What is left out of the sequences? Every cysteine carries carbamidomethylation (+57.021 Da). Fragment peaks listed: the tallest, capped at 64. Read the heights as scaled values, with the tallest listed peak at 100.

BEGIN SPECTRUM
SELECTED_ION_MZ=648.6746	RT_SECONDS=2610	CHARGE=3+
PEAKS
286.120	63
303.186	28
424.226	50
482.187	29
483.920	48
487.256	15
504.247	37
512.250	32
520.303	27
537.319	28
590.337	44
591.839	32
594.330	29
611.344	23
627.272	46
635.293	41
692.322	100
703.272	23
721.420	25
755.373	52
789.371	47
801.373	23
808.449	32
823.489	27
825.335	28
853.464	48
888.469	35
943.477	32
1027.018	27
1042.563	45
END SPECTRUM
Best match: FGQPEITLGVIPGMGGSQR - strong
Chemical formula: C85H138N24O26S | Theoretical neutral mass: 1942.9935 Da | Cleavages seen: 6 of 18 | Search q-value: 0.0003 | Source protein: enoyl-CoA hydratase (BruAb1_2157, Q57A82) | Organism: Brucella abortus | Neutral mass: 1943.002 Da | Order not fixed by the main ion series: F1-G9, G15-R19
Fragment matches: y(7) (692.322) | int. PGM (286.120) | b(7)-H2O (755.373) | y(8) (789.371) | b(10) (1042.563) | y(6) (635.293) | y(5) (504.247) | b(9) (943.477) | int. PEITLG (611.344)

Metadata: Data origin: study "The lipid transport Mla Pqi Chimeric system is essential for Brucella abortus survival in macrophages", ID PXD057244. The sample was prepared from Brucella abortus. Enzymatic digestion was performed using trypsin. Instrument: timsTOF Pro.